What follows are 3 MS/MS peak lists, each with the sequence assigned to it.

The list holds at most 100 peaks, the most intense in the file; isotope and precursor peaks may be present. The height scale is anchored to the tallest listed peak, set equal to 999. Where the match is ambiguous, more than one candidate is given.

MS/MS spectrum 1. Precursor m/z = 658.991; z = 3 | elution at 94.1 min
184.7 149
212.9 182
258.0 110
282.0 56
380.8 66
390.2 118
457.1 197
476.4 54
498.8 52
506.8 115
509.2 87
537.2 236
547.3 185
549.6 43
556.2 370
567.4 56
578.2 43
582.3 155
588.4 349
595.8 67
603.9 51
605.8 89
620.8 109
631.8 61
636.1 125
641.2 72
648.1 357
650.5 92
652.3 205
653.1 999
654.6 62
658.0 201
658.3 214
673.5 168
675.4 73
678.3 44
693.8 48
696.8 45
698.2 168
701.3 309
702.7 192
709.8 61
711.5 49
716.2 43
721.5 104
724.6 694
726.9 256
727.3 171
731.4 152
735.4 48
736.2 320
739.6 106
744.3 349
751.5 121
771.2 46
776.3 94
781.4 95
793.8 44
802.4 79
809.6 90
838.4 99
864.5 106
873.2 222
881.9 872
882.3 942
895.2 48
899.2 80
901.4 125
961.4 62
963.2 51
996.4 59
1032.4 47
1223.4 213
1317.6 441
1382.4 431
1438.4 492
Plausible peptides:
1. LVSGGTDNHMVLVDFSQR (0.99)
Mods: none; Chemical formula: C84H135N25O28S; Explained intensity: 40%
Peak identities:
653.1,prec-H2O^3+
882.3,y16^2+
1438.4,b14
556.2,b11^2+
744.3,b8
588.4,y16^3+
537.2,y4
652.3,y5
547.3,b11-H2O^2+
727.3,b8-NH3
673.5,y11^2+
901.4,b17^2+
751.5,y6
390.2,y3
506.8,b10^2+
864.5,y7
838.4,y15^2+
781.4,y13^2+
282.0,b3-H2O
603.9,b12-H2O^2+
716.2,a8

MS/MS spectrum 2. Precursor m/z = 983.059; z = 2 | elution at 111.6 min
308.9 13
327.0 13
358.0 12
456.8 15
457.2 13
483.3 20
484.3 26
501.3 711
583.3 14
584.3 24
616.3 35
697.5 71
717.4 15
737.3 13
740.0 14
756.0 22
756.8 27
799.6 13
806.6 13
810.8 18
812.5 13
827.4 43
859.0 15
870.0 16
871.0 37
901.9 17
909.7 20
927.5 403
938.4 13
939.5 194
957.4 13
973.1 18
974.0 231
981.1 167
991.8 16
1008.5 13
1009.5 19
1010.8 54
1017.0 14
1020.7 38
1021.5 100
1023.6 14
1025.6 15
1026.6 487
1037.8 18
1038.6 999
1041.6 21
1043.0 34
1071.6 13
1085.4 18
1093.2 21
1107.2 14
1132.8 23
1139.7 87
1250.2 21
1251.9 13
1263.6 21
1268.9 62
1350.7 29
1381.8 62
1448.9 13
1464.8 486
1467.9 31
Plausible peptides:
1. IINDKLEIVPLTDPGTVK (0.99)
Mods: none; Chemical formula: C89H153N21O28; Explained intensity: 80%
Peak identities:
1038.6,b9
501.3,y5
1026.6,y10
1464.8,b13
927.5,y9
974.0,prec-H2O^2+
939.5,b8
1021.5,b9-NH3
1139.7,y11
697.5,b6
1268.9,y12
1381.8,y13
1020.7,b9-H2O
616.3,y6
484.3,y5-NH3
584.3,b5
483.3,y5-H2O

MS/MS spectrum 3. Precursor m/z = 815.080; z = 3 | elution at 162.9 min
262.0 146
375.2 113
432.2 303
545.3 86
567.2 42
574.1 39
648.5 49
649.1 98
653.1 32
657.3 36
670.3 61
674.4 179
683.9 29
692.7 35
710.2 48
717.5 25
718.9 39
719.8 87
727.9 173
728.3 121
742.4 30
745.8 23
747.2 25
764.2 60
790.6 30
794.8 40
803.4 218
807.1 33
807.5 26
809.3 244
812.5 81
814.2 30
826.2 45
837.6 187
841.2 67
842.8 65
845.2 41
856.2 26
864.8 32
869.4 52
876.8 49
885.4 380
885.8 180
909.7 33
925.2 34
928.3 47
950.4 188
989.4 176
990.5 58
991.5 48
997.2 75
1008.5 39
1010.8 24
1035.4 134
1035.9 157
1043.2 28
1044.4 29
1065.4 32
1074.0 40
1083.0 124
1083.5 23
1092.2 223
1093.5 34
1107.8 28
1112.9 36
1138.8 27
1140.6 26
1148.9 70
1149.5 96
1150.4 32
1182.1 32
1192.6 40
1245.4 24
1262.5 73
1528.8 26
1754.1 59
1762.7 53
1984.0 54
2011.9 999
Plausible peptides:
1. IAIVGLKEEDIDSAWEELGLDK (0.99)
Mods: none; Chemical formula: C109H175N25O38; Explained intensity: 59%
Peak identities:
2011.9,b18
885.4,b16^2+
432.2,y4
809.3,prec-H2O^3+
803.4,y7
950.4,b17^2+
674.4,y6
989.4,y8
727.9,b14^2+
262.0,y2
1035.4,b19^2+
1083.0,b20-NH3^2+ or b20-H2O^2+
375.2,y3
649.1,b12^2+
1149.5,b21^2+
719.8,b14-NH3^2+
545.3,y5
1262.5,y11
990.5,y8 isotope
567.2,b6
1074.0,y19^2+
718.9,b14-H2O^2+
657.3,y6-NH3
807.5,b8-NH3
745.8,y13^2+

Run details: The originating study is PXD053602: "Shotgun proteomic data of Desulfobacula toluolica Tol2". Species: Desulfobacula toluolica Tol2. The digest was prepared with trypsin. The mass spectrometer was Bruker Daltonics amaZon series. Fragment masses are of low resolution, good to about 0.5 m/z.